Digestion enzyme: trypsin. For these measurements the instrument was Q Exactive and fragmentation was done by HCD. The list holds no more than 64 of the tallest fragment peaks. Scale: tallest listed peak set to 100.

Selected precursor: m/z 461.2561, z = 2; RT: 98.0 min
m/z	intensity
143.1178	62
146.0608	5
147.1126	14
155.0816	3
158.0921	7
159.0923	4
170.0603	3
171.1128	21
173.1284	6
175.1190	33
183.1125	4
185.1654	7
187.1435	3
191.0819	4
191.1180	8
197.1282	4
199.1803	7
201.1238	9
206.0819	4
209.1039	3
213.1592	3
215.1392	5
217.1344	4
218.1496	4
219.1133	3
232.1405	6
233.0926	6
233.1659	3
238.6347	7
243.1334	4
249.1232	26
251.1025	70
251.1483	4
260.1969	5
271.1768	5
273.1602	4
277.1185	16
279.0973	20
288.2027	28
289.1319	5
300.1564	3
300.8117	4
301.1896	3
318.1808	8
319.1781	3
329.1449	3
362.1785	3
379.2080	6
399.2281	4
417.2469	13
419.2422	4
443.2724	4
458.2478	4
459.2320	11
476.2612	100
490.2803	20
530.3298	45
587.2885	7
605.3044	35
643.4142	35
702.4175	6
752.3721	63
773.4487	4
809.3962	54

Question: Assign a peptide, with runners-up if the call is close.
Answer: DYILELR
Conf.: very strong
Runners-up: none close

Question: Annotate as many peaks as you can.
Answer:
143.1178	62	n/a
146.0608	5	n/a
147.1126	14	n/a
155.0816	3	n/a
158.0921	7	y(1)-NH3
159.0923	4	n/a
170.0603	3	n/a
171.1128	21	n/a
173.1284	6	n/a
175.1190	33	y(1)
183.1125	4	n/a
185.1654	7	n/a
187.1435	3	n/a
191.0819	4	n/a
191.1180	8	n/a
197.1282	4	n/a
199.1803	7	n/a
201.1238	9	n/a
206.0819	4	n/a
209.1039	3	n/a
213.1592	3	n/a
215.1392	5	n/a
217.1344	4	n/a
218.1496	4	n/a
219.1133	3	n/a
232.1405	6	n/a
233.0926	6	n/a
233.1659	3	n/a
238.6347	7	n/a
243.1334	4	n/a
249.1232	26	n/a
251.1025	70	a(2)
251.1483	4	n/a
260.1969	5	n/a
271.1768	5	y(2)-NH3
273.1602	4	n/a
277.1185	16	n/a
279.0973	20	b(2)
288.2027	28	y(2)
289.1319	5	n/a
300.1564	3	n/a
300.8117	4	n/a
301.1896	3	n/a
318.1808	8	n/a
319.1781	3	n/a
329.1449	3	n/a
362.1785	3	n/a
379.2080	6	n/a
399.2281	4	n/a
417.2469	13	y(3)
419.2422	4	n/a
443.2724	4	n/a
458.2478	4	n/a
459.2320	11	n/a
476.2612	100	n/a
490.2803	20	n/a
530.3298	45	y(4)
587.2885	7	n/a
605.3044	35	n/a
643.4142	35	y(5)
702.4175	6	n/a
752.3721	63	n/a
773.4487	4	n/a
809.3962	54	n/a

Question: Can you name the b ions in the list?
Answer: b2.

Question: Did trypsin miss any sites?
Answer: No, none.